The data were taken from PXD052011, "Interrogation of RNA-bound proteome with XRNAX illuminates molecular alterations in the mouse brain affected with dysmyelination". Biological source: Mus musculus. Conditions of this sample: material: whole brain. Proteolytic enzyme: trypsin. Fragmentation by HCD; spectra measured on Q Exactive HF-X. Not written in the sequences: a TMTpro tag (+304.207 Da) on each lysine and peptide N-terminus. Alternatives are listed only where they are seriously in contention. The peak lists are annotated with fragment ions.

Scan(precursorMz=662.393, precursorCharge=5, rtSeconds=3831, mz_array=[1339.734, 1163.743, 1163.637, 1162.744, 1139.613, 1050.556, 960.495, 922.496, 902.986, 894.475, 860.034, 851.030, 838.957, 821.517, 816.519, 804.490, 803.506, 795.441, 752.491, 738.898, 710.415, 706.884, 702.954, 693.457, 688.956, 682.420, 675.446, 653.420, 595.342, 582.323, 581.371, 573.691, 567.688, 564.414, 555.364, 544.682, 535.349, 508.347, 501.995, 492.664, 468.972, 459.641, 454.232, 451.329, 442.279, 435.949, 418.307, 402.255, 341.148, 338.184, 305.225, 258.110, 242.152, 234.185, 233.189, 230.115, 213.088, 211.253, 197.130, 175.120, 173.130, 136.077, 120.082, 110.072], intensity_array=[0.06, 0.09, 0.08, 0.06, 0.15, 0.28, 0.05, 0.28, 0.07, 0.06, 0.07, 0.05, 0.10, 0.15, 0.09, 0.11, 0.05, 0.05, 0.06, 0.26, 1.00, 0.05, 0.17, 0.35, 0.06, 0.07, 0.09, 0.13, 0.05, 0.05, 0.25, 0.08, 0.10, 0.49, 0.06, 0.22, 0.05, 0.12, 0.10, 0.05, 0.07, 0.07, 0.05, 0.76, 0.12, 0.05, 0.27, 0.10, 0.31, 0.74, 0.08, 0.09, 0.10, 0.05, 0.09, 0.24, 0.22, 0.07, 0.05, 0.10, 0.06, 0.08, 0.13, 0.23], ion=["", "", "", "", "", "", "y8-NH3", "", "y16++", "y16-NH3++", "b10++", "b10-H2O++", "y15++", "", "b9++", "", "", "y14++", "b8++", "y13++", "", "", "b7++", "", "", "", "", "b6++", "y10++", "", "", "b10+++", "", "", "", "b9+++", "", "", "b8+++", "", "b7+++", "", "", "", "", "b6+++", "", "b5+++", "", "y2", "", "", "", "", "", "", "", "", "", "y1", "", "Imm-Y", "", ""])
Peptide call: RDKPVTVVQSIGTEVIGTLRPDYR
Match confidence: 0.90
Modifications: only the fixed ones; Calculated mass: 3306.8909 Da; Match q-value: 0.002; From protein: Hepatic and glial cell adhesion molecule (Hepacam, Q640R3); Residues: 73-96